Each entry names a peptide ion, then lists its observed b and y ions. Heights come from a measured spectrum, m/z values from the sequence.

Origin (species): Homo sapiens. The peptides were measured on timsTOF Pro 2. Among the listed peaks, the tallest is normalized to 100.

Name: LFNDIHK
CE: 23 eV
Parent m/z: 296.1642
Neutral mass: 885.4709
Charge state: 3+
#,peak_mz,int,annotation
1,199.13,7,y3++
2,284.17,50,y2
3,397.26,54,y3
4,512.28,100,y4
5,626.33,76,y5
//

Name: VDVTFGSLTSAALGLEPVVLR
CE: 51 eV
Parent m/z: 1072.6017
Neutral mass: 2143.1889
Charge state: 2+
#,peak_mz,int,annotation
1,387.27,53,y3
2,415.22,38,b4
3,583.39,100,y5
4,619.31,44,b6
5,706.34,45,b7
6,712.44,43,y6
7,819.42,67,b8
8,882.54,51,y8
9,920.47,16,b9
10,1066.66,34,y10
11,1078.54,24,b11
12,1149.58,53,b12
13,1319.68,6,b14
//

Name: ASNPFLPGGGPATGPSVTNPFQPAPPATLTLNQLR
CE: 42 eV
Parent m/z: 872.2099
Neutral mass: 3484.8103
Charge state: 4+
#,peak_mz,int,annotation
1,370.17,19,b4
2,517.24,11,b5
3,530.30,3,y4
4,612.36,100,y11++
5,630.32,47,b6
6,643.39,28,y5
7,647.88,4,y12++
8,696.40,32,y13++
9,744.44,23,y6
10,882.49,47,y16++
11,898.44,22,b10
12,958.57,17,y8
13,990.04,34,y18++
14,995.49,25,b11
15,1066.53,13,b12
16,1126.66,21,y10
17,1223.71,23,y11
18,1391.80,13,y13
19,1519.86,20,y14
//